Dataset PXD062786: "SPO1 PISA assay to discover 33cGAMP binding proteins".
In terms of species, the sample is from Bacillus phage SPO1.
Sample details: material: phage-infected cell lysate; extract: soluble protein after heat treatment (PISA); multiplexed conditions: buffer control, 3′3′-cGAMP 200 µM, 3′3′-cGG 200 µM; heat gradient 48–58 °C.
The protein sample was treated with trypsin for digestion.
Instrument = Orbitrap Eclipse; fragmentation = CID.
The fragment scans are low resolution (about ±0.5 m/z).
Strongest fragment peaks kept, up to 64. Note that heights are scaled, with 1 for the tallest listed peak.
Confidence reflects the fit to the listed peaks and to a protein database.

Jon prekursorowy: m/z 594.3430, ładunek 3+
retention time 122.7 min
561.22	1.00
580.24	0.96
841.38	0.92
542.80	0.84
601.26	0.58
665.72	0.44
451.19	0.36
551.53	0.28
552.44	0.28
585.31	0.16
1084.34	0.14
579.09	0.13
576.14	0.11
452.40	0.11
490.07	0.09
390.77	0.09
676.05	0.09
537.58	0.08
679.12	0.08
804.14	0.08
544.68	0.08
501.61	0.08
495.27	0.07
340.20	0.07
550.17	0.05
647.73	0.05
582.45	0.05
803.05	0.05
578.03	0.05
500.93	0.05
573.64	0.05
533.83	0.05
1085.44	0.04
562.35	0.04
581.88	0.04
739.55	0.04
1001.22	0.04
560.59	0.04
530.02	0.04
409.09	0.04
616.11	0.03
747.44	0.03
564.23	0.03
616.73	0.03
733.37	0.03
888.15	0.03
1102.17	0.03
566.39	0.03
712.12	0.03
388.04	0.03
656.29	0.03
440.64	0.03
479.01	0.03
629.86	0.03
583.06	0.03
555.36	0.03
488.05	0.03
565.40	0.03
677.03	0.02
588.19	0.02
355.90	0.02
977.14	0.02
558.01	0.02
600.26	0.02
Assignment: [+304.2071]-LEEPDLTVEK[+304.2071]
Estimated confidence: very strong, 98%
Other possibilities: none close
Modifications: a TMTpro tag on the N-terminus and a TMTpro tag on K10; Chemical formula: C67[13C]14H135N13[15N]4O26; Calculated monoisotopic mass: 1780.0115 Da; Error: -2.4 ppm; Intensity explained: 47%
Assigned peaks:
561.22	1.00 unassigned
580.24	0.96 y2+
841.38	0.92 unassigned
542.80	0.84 b7-H2O++
601.26	0.58 b8++
665.72	0.44 b9++
451.19	0.36 y1+
551.53	0.28 b7++
552.44	0.28 unassigned
585.31	0.16 unassigned
1084.34	0.14 b7-H2O+
579.09	0.13 unassigned
576.14	0.11 unassigned
452.40	0.11 unassigned
490.07	0.09 unassigned
390.77	0.09 y4++
676.05	0.09 b3+
537.58	0.08 unassigned
679.12	0.08 y3+
804.14	0.08 unassigned
544.68	0.08 unassigned
501.61	0.08 unassigned
495.27	0.07 unassigned
340.20	0.07 unassigned
550.17	0.05 unassigned
647.73	0.05 unassigned
582.45	0.05 unassigned
803.05	0.05 unassigned
578.03	0.05 unassigned
500.93	0.05 unassigned
573.64	0.05 unassigned
533.83	0.05 unassigned
1085.44	0.04 b7-H2O+ 13C
562.35	0.04 unassigned
581.88	0.04 unassigned
739.55	0.04 unassigned
1001.22	0.04 b6+
560.59	0.04 unassigned
530.02	0.04 unassigned
409.09	0.04 unassigned
616.11	0.03 unassigned
747.44	0.03 unassigned
564.23	0.03 unassigned
616.73	0.03 unassigned
733.37	0.03 unassigned
888.15	0.03 b5+
1102.17	0.03 unassigned
566.39	0.03 unassigned
712.12	0.03 unassigned
388.04	0.03 unassigned
656.29	0.03 unassigned
440.64	0.03 unassigned
479.01	0.03 unassigned
629.86	0.03 unassigned
583.06	0.03 unassigned
555.36	0.03 unassigned
488.05	0.03 unassigned
565.40	0.03 unassigned
677.03	0.02 b3+ 13C
588.19	0.02 unassigned
355.90	0.02 unassigned
977.14	0.02 unassigned
558.01	0.02 unassigned
600.26	0.02 unassigned